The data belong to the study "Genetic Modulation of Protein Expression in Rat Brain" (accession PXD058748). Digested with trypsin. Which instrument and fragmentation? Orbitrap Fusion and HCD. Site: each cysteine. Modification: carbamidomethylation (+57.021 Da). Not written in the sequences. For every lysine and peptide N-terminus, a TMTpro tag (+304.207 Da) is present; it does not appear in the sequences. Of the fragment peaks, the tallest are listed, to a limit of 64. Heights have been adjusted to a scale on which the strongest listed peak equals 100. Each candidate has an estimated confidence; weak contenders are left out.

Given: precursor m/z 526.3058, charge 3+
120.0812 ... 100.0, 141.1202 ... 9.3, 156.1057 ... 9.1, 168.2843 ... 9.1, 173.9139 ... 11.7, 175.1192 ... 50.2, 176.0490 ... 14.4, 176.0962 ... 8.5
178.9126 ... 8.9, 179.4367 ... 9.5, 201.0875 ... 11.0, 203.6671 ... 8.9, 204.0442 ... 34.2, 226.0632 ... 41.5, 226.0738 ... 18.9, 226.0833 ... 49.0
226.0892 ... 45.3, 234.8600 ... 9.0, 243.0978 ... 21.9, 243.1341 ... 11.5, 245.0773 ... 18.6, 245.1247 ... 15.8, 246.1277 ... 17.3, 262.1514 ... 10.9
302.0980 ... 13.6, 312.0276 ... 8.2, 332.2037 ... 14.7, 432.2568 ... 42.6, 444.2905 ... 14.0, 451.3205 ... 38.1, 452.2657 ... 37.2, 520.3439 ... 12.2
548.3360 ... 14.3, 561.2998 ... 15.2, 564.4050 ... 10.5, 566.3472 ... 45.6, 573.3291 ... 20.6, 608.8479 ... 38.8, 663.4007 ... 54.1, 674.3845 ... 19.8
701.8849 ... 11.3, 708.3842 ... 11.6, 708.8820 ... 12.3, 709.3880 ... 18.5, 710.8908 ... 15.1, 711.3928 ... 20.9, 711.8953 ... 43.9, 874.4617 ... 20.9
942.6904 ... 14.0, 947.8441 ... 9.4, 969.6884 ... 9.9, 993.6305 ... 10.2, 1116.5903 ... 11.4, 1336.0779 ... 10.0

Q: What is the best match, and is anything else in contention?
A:
#1 RLEAELEAVSR (confidence 0.99)

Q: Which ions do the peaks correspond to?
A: 175.1192 y1, 245.1247 y2-NH3, 262.1514 y2, 432.2568 y4, 452.2657 b5 2+, 561.2998 y5, 573.3291 b7 2+, 608.8479 b8 2+, 674.3845 y6, 874.4617 y8, 1116.5903 y10

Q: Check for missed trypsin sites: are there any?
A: 1, after R1.

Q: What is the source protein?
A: CAP-Gly domain-containing linker protein 2 (Clip2, O55156), residues 876 to 886.

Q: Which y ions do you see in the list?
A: y1, y2, y4, y5, y6, y8 and y10.